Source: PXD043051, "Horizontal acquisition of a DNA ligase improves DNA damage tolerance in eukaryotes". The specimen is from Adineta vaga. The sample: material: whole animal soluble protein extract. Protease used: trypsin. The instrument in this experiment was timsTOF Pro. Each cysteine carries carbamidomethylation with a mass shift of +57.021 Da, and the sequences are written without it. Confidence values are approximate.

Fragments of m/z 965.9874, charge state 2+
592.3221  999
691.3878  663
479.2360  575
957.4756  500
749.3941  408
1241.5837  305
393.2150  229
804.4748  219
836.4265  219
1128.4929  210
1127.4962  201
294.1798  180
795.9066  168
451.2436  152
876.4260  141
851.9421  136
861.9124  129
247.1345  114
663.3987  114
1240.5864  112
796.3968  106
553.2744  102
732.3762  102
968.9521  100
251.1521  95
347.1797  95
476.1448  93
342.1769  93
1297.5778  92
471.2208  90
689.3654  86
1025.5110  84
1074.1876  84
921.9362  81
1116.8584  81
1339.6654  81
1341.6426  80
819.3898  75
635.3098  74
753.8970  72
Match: NNLHLVLCMSPVGSSFR, 99%
Modified residues: only the fixed ones; Precursor mass error: +2.5 ppm; Backbone bonds with an ion: 9 of 16; Precursor neutral mass: 1929.960 Da; Order not shown by the fragments: C8-M9, P11-V12, G13-R17
Fragment annotation: 553.2744 (y5); 749.3941 (y7); 836.4265 (y8); 1127.4962 (y10); 1240.5864 (y11); 851.9421 (y15^2); 342.1769 (b3); 479.2360 (b4); 592.3221 (b5); 691.3878 (b6); 804.4748 (b7); 635.3098 (y6-NH3); 796.3968 (b15-H2O^2); 451.2436 (a4); 663.3987 (a6); 957.4756 (p-NH3^2); 251.1521 (int LH); 1128.4929 (y10 M+1)